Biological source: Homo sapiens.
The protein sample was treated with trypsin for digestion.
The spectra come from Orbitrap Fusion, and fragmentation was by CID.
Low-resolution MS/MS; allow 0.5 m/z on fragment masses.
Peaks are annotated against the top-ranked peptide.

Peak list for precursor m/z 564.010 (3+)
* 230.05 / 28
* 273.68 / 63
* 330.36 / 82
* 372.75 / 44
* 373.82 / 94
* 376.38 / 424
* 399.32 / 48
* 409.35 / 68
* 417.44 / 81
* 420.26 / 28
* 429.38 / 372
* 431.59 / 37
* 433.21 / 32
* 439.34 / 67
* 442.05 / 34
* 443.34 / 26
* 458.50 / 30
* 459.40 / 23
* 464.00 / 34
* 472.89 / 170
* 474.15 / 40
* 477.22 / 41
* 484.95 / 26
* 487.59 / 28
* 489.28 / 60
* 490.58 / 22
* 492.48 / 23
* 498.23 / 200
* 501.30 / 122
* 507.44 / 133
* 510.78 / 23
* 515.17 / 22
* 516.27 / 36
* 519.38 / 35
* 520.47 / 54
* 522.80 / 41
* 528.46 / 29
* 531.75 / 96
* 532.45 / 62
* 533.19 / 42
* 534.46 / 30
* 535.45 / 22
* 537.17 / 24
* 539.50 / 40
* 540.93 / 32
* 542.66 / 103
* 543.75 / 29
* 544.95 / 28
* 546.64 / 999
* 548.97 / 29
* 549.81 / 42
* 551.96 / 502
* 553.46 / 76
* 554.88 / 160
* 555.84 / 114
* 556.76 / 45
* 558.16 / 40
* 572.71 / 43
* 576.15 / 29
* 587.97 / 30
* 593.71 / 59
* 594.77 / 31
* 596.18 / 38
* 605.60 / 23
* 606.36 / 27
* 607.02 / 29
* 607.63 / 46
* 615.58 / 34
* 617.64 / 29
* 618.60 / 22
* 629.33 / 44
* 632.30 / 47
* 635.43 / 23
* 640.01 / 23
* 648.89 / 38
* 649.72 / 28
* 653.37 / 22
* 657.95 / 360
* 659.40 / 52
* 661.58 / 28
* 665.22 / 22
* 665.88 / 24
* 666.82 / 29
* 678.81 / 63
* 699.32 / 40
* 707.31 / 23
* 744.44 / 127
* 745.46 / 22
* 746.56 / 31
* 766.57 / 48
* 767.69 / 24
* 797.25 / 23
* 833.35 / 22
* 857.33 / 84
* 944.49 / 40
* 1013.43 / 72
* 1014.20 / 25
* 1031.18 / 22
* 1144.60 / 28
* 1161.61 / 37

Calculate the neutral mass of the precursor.
The expression (m/z − 1.00728) × 3 evaluates to 1689.008 Da.

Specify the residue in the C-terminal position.
Lysine, written K.

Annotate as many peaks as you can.
y(1) +K[TMT6plex] (376.38); y(2) +K[Acetyl] (546.64); y(3) +I (659.40); y(3)^2 (330.36); y(4) +S (746.56); y(4)^2 (373.82); y(5)^2 +S (417.44); b(5) (744.44); b(6) +L (857.33); b(6)^2 (429.38); b(7) +S (944.49); b(7)^2 (472.89); b(9) +SI (1144.60); b(10)^2 +K[Acetyl] (657.95); b(8)-18^2 (507.44); b(5) 13C (745.46)

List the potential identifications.
[TMT6plex]-NETGLLSSIK[Acetyl]K[TMT6plex] 99%

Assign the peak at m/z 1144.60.
That peak, m/z 1144.60, is b(9): the first 9 residues (NETGLLSSI), charge 1+.

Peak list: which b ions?
b5, b6, b7, b9 and b10.